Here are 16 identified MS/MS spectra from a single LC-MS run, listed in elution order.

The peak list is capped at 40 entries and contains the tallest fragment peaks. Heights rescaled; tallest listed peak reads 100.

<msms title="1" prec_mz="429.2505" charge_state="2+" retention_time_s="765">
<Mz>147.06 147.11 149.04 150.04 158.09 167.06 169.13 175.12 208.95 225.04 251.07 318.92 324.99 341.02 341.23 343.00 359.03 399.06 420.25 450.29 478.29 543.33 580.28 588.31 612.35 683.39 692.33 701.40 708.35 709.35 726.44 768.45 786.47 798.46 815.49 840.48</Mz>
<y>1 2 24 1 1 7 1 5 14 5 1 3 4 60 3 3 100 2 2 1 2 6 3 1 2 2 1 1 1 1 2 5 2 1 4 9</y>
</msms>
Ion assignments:
* 175.12 = y1
* 543.33 = y5
* 786.47 = y7
* 612.35 = b6
* 683.39 = b7
* 158.09 = y1-NH3
* 768.45 = y7-H2O
* 420.25 = precursor-H2O++
ID: ASRPLSAR (90%)

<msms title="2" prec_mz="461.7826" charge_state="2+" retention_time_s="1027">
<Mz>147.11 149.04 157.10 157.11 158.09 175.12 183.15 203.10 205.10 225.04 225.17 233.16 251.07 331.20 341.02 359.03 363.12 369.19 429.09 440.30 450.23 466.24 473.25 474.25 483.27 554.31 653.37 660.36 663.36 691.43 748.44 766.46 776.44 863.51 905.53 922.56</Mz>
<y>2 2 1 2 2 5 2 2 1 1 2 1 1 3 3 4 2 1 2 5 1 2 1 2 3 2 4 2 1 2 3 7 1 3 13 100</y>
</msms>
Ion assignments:
* 175.12 = y1
* 483.27 = y5
* 554.31 = y6
* 653.37 = y7
* 766.46 = y8
* 440.30 = b4
* 691.43 = b7
* 748.44 = b8
* 157.11 = y1-H2O
* 158.09 = y1-NH3
* 369.19 = y4-NH3
* 466.24 = y5-NH3
* 922.56 = precursor
ID: RIVAPPGGR (99%)

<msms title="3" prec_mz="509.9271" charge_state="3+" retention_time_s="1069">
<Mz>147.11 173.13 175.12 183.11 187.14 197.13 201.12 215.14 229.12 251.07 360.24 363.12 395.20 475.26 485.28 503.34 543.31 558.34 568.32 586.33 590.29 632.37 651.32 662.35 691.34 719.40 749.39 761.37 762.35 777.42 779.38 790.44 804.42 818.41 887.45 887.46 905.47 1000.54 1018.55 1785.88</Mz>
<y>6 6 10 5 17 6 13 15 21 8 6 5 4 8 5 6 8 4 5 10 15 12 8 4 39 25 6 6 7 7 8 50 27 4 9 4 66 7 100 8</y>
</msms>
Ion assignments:
* 175.12 = y1
* 395.20 = y3
* 651.32 = y5
* 779.38 = y6
* 485.28 = b4
* 586.33 = b5
* 749.39 = b6
* 762.35 = y6-NH3
* 568.32 = b5-H2O
* 558.34 = a5
ID: RISQTYQQQYGR (90%)
Probably co-isolated: LDASESLRK [z=2] - y1 147.11, b2 229.12, y5 632.37, y6 719.40, y7 790.44, y8 905.47

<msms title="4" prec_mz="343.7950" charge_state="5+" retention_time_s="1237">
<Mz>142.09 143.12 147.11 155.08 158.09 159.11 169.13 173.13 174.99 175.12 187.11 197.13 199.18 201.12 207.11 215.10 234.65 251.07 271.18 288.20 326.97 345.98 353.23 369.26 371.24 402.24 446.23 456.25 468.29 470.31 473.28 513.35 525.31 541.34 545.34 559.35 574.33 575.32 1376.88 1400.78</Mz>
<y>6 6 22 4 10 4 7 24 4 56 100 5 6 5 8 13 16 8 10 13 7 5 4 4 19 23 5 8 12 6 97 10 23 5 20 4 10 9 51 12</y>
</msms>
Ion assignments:
* 175.12 = y1
* 288.20 = y2
* 545.34 = y5
* 456.25 = y8++
* 1400.78 = y12
* 158.09 = y1-NH3
* 271.18 = y2-NH3
* 470.31 = y4-H2O
* 353.23 = internal PVR
ID: GGSLPVRHQTHGSLLR (90%)

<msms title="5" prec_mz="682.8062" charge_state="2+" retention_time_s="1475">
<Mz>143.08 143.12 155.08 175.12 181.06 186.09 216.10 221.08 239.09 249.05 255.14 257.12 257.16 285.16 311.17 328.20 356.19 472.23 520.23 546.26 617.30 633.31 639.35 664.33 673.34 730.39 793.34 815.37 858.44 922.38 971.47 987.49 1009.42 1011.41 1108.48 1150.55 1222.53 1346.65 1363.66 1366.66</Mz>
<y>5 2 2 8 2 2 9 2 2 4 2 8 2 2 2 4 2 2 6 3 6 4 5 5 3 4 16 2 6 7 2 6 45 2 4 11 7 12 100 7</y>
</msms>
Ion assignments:
* 175.12 = y1
* 520.23 = y4
* 633.31 = y5
* 793.34 = y6
* 922.38 = y7
* 1009.42 = y8
* 1108.48 = y9
* 1222.53 = y11
* 143.08 = b2
* 257.12 = b4
* 356.19 = b5
* 328.20 = a5
* 186.09 = internal AGG
* 285.16 = internal AGGV
ID: AAGGVSEC(+57.02)IC(+57.02)NAR (99%)

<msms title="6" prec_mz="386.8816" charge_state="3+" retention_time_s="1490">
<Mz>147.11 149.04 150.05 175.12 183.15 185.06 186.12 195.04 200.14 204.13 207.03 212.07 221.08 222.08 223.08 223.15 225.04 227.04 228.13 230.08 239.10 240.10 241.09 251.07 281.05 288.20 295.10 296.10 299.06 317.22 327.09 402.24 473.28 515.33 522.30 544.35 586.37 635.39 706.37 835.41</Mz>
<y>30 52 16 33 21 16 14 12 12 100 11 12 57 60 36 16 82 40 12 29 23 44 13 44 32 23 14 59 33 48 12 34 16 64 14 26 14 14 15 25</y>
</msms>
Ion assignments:
* 147.11 = y1
* 706.37 = y6
* 835.41 = y7
* 183.15 = a2
ID: LPLEGNTMRK (90%)

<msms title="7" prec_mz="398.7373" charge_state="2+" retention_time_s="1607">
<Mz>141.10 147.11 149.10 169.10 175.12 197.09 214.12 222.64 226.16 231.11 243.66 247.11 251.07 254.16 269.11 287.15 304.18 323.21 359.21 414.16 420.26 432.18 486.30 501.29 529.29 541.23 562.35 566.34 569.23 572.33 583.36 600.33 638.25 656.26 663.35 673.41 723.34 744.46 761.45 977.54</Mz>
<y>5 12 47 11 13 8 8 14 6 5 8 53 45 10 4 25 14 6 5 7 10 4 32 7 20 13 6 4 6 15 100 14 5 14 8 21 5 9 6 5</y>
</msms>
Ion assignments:
* 175.12 = y1
* 486.30 = y4
* 243.66 = y4++
* 583.36 = y5
* 214.12 = b2
* 197.09 = b2-NH3
ID: VNPPTLR (85%)

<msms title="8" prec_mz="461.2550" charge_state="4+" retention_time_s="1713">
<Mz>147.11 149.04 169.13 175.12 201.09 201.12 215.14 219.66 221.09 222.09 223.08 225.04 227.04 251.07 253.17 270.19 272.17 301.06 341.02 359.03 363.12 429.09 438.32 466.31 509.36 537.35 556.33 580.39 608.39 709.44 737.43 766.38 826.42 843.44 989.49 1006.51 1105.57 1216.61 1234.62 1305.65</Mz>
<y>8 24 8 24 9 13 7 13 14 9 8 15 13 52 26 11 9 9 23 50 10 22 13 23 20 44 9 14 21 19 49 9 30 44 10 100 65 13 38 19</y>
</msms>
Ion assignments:
* 175.12 = y1
* 272.17 = y2
* 556.33 = y4
* 843.44 = y7
* 1006.51 = y8
* 1105.57 = y9
* 1234.62 = y10
* 1305.65 = y11
* 270.19 = b2
* 466.31 = b4
* 537.35 = b5
* 608.39 = b6
* 737.43 = b7
* 826.42 = y7-NH3
* 989.49 = y8-NH3
* 1216.61 = y10-H2O
* 253.17 = b2-NH3
* 438.32 = a4
* 509.36 = a5
* 580.39 = a6
* 709.44 = a7
* 201.09 = internal AE
ID: LRPVAAEVYGTERQPR (99%)

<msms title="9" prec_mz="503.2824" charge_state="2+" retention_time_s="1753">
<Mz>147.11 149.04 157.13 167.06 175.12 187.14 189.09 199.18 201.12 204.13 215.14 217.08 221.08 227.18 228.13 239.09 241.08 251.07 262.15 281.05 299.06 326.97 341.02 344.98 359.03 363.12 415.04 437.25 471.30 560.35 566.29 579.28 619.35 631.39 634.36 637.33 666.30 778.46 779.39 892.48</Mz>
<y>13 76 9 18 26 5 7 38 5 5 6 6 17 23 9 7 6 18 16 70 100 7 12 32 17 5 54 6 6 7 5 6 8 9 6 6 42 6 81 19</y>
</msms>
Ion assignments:
* 175.12 = y1
* 262.15 = y2
* 579.28 = y5
* 666.30 = y6
* 779.39 = y7
* 892.48 = y8
* 227.18 = b2
* 199.18 = a2
ID: ILLSSTESR (99%)

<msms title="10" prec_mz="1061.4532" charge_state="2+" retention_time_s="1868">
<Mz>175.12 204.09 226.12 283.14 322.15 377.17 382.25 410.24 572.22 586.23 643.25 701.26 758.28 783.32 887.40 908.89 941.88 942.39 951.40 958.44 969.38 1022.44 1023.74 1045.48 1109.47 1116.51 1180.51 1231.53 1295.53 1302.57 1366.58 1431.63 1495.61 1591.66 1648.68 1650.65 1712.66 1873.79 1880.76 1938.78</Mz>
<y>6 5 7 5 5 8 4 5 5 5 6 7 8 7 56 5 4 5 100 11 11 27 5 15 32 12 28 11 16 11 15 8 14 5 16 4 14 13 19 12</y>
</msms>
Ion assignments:
* 175.12 = y1
* 322.15 = y2
* 783.32 = y6
* 951.40 = y8
* 1022.44 = y9
* 1109.47 = y10
* 1180.51 = y11
* 1295.53 = y12
* 1366.58 = y13
* 1495.61 = y14
* 1712.66 = y16
* 1880.76 = y18
* 969.38 = y19++
* 410.24 = b5
* 942.39 = b10
* 887.40 = y8-CH4SO
* 958.44 = y9-CH4SO
* 1045.48 = y10-CH4SO
* 1116.51 = y11-CH4SO
* 1302.57 = y13-CH4SO
* 226.12 = internal GPA
* 283.14 = internal GPAG
* 586.23 = internal PAGC(+57.02)EA
ID: ALGPAGC(+57.02)EADASAPATC(+57.02)AEM(+15.99)R (99%)

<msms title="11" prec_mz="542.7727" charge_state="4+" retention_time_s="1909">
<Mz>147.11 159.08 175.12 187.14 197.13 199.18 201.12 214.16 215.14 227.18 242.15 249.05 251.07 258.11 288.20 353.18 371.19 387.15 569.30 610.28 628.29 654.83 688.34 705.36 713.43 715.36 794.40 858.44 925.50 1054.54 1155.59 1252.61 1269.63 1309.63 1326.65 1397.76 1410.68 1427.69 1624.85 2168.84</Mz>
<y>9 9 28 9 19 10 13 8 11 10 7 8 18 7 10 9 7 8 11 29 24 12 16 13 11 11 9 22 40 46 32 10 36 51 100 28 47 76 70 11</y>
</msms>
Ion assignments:
* 175.12 = y1
* 371.19 = y6++
* 925.50 = y8
* 1054.54 = y9
* 1155.59 = y10
* 1269.63 = y11
* 1326.65 = y12
* 242.15 = b2
* 628.29 = b5
* 1427.69 = b13
* 1252.61 = y11-NH3
* 1309.63 = y12-NH3
* 654.83 = y12-H2O++
* 353.18 = b3-NH3
* 610.28 = b5-H2O
* 1410.68 = b13-NH3
* 214.16 = a2
* 159.08 = internal TG
* 187.14 = internal IT-CO
* 197.13 = internal IT-H2O
* 201.12 = internal LS
* 215.14 = internal IT
* 258.11 = internal QE
* 387.15 = internal QEE
ID: QIQEEITGNTEALSGRHER (99%)

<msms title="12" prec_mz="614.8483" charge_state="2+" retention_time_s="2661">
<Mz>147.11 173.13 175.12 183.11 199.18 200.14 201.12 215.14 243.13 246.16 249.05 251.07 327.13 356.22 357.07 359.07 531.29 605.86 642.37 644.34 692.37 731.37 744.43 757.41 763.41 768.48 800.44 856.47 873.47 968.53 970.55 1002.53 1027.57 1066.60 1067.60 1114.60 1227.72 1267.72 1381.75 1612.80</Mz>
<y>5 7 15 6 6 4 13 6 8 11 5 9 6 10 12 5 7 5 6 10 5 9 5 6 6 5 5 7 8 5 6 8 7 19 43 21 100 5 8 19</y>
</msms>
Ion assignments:
* 175.12 = y1
* 873.47 = y7
* 1002.53 = y8
* 356.22 = b3
* 199.18 = a2
ID: LLEALQEEKR (85%)

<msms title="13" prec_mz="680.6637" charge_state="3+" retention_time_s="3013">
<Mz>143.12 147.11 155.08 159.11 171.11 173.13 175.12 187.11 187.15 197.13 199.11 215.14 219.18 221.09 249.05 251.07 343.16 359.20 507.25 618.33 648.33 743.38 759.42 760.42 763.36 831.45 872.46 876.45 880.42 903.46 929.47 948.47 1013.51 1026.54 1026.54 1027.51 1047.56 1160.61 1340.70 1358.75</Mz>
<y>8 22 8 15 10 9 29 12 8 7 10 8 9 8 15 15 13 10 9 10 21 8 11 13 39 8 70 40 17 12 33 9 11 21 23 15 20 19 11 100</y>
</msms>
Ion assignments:
* 175.12 = y1
* 648.33 = y6
* 763.36 = y7
* 876.45 = y8
* 1013.51 = y9
* 507.25 = y9++
* 880.42 = b8
* 903.46 = y16-H2O++
ID: DTQDHLAVFHLDSEASVR (90%)

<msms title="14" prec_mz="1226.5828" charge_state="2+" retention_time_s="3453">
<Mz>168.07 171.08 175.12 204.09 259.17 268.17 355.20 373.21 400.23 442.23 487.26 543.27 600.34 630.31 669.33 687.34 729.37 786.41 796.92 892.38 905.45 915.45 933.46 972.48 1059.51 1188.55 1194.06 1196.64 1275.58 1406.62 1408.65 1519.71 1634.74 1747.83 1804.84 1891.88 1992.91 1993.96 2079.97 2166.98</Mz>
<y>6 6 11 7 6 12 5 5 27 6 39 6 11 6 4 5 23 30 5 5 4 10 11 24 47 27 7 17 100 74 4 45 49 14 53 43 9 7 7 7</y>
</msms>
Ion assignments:
* 175.12 = y1
* 400.23 = y3
* 487.26 = y4
* 600.34 = y5
* 786.41 = y7
* 915.45 = y8
* 972.48 = y9
* 1059.51 = y10
* 1188.55 = y11
* 1275.58 = y12
* 1406.62 = y13
* 1519.71 = y14
* 1634.74 = y15
* 1747.83 = y16
* 1804.84 = y17
* 1891.88 = y18
* 1992.91 = y19
* 2079.97 = y20
* 2166.98 = y21
* 373.21 = b4
* 933.46 = b10
* 268.17 = b3-H2O
* 355.20 = b4-H2O
* 442.23 = b5-H2O
* 543.27 = b6-H2O
* 630.31 = b7-H2O
* 687.34 = b8-H2O
ID: ATLSSTSGLDLMSESGEGEISPQR (99%)

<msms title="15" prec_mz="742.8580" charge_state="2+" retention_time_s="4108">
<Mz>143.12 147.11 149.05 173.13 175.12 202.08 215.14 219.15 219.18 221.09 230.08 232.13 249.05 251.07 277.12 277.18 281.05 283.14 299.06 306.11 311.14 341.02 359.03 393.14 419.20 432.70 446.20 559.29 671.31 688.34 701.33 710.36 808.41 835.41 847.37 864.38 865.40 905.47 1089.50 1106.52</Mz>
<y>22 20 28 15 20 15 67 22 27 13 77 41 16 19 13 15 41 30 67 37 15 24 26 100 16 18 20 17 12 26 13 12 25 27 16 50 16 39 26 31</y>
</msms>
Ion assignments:
* 232.13 = y2
* 306.11 = b3
* 419.20 = b4
* 701.33 = b7
* 864.38 = b8
* 1106.52 = b10
* 847.37 = b8-NH3
* 1089.50 = b10-NH3
* 446.20 = internal PANY
* 559.29 = internal PANYI
ID: TGM(+15.99)LPANYIEFVN (99%)

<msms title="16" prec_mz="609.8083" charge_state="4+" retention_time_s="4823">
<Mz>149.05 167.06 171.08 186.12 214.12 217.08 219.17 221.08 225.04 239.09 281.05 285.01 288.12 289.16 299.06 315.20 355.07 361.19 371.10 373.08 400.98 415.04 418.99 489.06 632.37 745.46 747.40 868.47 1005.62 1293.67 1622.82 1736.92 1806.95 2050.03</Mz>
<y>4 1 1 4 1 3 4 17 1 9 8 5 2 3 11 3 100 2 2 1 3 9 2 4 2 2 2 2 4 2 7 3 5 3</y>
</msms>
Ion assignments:
* 289.16 = y2
* 1293.67 = y11
* 747.40 = y13++
* 1622.82 = y14
* 1806.95 = y16
* 2050.03 = y18
* 217.08 = b2
* 288.12 = b3
ID: TDAVNEALESLESVLRHPADNR (90%)

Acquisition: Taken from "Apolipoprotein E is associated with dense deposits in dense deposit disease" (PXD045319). The analysed material came from Homo sapiens. Sample conditions: material: laser-microdissected glomeruli (FFPE kidney biopsy); clinical group: C3 glomerulonephritis. The protein sample was treated with trypsin for digestion.